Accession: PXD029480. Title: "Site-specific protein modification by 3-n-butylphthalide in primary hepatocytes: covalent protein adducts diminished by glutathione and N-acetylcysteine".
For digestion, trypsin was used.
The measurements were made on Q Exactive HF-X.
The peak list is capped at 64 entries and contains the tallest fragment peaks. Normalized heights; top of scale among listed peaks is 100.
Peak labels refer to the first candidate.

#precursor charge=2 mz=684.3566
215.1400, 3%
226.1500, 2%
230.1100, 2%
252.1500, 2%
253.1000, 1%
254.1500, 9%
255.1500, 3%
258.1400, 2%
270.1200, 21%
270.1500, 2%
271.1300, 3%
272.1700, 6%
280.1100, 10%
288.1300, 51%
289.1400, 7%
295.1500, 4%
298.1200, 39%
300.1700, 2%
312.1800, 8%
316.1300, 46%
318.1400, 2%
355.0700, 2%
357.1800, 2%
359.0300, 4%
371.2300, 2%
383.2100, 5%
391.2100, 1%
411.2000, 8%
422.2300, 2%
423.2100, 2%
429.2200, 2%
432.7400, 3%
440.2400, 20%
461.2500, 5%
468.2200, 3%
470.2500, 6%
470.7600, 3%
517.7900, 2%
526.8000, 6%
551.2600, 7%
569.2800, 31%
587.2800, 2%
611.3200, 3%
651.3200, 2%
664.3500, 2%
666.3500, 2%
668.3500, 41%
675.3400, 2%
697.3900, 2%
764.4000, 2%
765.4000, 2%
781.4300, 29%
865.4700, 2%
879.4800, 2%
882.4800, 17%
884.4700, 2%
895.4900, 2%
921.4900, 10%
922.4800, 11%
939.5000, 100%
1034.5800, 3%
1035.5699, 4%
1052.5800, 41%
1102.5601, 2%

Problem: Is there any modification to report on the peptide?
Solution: No, none to report.

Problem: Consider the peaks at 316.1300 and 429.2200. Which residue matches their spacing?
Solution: The gap equals 113.0900 and corresponds to leucine or isoleucine (L/I), which has a residue mass of 113.0841.

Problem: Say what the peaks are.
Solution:
- y2, 312.1800
- y3, 440.2400
- y4, 569.2800
- y5, 668.3500
- y6, 781.4300
- y7, 882.4800
- y8, 939.5000
- y8(2+), 470.2500
- y9, 1052.5800
- y9(2+), 526.8000
- b2, 316.1300
- b3, 429.2200
- b5, 587.2800
- y2-NH3, 295.1500
- y3-H2O, 422.2300
- y3-NH3, 423.2100
- y4-H2O, 551.2600
- y5-NH3, 651.3200
- y6-NH3, 764.4000
- y7-H2O(2+), 432.7400
- y8-H2O, 921.4900
- y8-NH3, 922.4800
- y8-H2O(2+), 461.2500
- y9-H2O, 1034.5800
- y9-NH3, 1035.5699
- y9-H2O(2+), 517.7900
- y10-NH3(2+), 611.3200
- b2-H2O, 298.1200
- b3-H2O, 411.2000
- b4-H2O, 468.2200
- a2, 288.1300
- precursor-H2O(2+), 675.3400
- internal TL, 215.1400
- internal WI, 300.1700
- internal VEQ, 357.1800
- internal GTLV, 371.2300

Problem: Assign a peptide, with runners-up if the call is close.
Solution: EWIGTLVEQHR (confident, 99%)

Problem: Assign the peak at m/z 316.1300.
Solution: The identity of the m/z 316.1300 peak is b2: the first 2 residues (EW), charge 1+.

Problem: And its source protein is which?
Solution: 3 beta-hydroxysteroid dehydrogenase/Delta 5-->4-isomerase type 1 (Hsd3b1, P22071), residues 355 to 365 (other genes whose proteins hold it: 6).

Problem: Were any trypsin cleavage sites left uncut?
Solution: No missed cleavages.

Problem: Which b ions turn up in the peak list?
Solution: b2, b3 and b5.